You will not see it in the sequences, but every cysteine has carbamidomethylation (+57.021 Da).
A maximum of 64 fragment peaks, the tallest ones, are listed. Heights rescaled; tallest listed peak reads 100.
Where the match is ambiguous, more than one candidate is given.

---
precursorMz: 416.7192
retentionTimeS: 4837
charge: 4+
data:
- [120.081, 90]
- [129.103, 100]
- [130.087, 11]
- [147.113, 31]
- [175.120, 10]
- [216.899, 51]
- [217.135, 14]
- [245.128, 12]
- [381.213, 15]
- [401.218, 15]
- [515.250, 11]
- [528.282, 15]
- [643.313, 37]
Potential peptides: {"MKPFIEFKDFSFK": "90%"}
Chemical formula: C82H118N16O19S | Backbone bonds with an ion: 4 of 12 | Neutral mass: 1662.848 Da
What each peak is:
120.081 Imm-F
129.103 y1-H2O
130.087 y1-NH3
147.113 y1
217.135 int. PF-CO
245.128 int. PF
381.213 y3
515.250 y8-H2O(2+)
528.282 y4
643.313 y5

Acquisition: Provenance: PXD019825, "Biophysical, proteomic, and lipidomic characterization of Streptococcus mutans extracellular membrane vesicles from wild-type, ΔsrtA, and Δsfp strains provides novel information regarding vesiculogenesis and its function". Sample species: Streptococcus mutans serotype C. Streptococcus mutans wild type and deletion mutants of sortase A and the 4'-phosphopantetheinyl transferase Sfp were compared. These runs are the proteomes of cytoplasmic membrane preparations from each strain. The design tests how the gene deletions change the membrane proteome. Experimental condition: material: cytoplasmic membrane; medium: Terleckyj defined medium; genotype: srtA deletion. Cleaved with trypsin. Acquired on Q Exactive HF.